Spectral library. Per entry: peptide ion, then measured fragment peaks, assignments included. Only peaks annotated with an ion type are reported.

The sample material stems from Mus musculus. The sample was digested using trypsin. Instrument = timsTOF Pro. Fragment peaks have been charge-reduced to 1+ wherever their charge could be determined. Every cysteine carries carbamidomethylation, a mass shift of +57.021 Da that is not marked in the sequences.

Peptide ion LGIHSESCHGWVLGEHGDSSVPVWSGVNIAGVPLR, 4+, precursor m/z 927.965
385.253 24 y3
470.240 8 int(PVWS)
484.320 5 y4
508.286 5 b5
527.259 4 int(PVWSG)
541.343 44 y5
612.380 98 y6
626.330 6 int(PVWSGV)
725.466 32 y7
839.507 83 y8
938.581 12 y9
995.598 36 y10
1065.608 4 y11-NH3
1078.472 4 b10
1082.633 36 y11
1264.548 7 b11
1268.709 25 y12
1363.618 8 b12
1447.810 6 y14-NH3
1971.874 13 b18
2040.898 7 b19-H2O
2058.912 10 b19
2127.929 51 b20-H2O
2145.936 24 b20
2217.014 25 a21
2227.000 72 b21-H2O
2245.010 100 b21
2342.065 11 b22
2413.140 11 a23
2423.112 6 b23-H2O
2441.132 96 b23
2753.254 6 b26-H2O
2771.260 11 b26
3097.457 11 b29
Confidence in the match: 99%